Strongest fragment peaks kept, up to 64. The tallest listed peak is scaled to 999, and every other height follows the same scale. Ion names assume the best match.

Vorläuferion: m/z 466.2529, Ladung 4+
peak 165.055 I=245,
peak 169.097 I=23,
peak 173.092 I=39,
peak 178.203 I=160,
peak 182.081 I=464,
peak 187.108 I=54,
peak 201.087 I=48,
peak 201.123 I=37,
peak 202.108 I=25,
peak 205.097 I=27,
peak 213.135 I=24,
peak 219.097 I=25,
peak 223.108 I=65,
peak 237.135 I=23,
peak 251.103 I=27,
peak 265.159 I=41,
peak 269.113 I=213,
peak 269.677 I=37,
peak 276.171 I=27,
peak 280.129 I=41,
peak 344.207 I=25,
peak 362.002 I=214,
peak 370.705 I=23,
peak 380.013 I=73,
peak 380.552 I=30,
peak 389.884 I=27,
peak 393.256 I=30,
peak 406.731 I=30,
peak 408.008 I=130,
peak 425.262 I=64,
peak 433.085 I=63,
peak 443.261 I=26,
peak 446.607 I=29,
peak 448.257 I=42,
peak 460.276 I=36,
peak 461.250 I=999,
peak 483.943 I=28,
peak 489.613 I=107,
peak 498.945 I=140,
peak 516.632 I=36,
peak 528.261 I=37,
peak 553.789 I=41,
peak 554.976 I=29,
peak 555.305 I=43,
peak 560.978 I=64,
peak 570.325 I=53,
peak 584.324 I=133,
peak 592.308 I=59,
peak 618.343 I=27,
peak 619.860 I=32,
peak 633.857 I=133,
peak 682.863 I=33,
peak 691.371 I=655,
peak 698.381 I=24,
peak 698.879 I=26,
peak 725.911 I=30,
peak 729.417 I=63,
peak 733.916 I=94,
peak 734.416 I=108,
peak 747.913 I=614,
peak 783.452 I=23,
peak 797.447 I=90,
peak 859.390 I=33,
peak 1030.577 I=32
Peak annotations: y1 +Y 182.081; y2 +S 269.113; b2 +FK 276.171; b8 1030.577; b9^2 +H 584.324; b9^3 389.884; b10^2 +V 633.857; b11^2 +D 691.371; b11^3 461.250; b12^2 +L 747.913; b12^3 498.945; b13^2 +V 797.447; b14^3 +S 560.978; y2-H2O 251.103; b11-NH3^2 682.863; internal VS-H2O 169.097; internal VS 187.108; internal VH 237.135
Likeliest peptide: FKNRKQEVHVDLVSY 99%
Matched intensity: 60% | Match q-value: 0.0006 | Protein match: Predicted protein (LOC112282672, A9U4V5) | Species: Physcomitrium patens | Residues the ladder does not order: F1-K2, N3-V8

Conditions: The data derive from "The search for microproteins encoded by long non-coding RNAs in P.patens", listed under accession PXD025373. Sample: Physcomitrium patens. Sample details: material: gametophore; extract: endogenous peptides. Data were acquired on peptides that had not been treated with a protease. Fragmentation: HCD; instrument: Q Exactive HF.